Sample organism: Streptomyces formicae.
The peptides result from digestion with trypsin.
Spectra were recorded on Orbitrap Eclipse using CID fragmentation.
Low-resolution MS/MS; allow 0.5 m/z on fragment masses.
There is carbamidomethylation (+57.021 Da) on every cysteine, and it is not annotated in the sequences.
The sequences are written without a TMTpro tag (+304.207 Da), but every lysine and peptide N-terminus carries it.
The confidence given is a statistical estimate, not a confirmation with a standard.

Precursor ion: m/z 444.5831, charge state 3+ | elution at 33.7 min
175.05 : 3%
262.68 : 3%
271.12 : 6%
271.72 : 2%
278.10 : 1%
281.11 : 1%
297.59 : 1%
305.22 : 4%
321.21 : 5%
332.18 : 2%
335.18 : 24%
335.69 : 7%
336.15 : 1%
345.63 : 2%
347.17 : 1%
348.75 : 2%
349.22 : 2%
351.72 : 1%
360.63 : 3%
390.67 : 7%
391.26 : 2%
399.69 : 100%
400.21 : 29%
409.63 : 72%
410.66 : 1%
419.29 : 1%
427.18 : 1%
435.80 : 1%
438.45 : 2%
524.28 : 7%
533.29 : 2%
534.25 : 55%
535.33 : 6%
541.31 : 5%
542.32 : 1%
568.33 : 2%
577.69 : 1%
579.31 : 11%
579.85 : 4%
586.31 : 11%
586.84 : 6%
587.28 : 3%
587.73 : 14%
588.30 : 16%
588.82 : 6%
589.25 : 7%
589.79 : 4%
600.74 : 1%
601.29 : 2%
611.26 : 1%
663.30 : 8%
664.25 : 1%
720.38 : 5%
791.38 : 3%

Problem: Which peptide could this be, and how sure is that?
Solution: GGDEGAPLRR
Probability correct: 99%

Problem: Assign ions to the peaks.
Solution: 175.05 = y1; 335.18 = y6^2; 360.63 = b5^2; 399.69 = y7^2; 524.28 = y4-NH3; 534.25 = b3; 535.33 = b3 isotope; 541.31 = y4; 542.32 = y4 isotope; 579.31 = b9^2; 663.30 = b4; 664.25 = b4 isotope; 720.38 = b5; 791.38 = b6

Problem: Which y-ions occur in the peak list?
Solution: y1, y4, y6 and y7.

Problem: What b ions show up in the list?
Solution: b3, b4, b5, b6 and b9.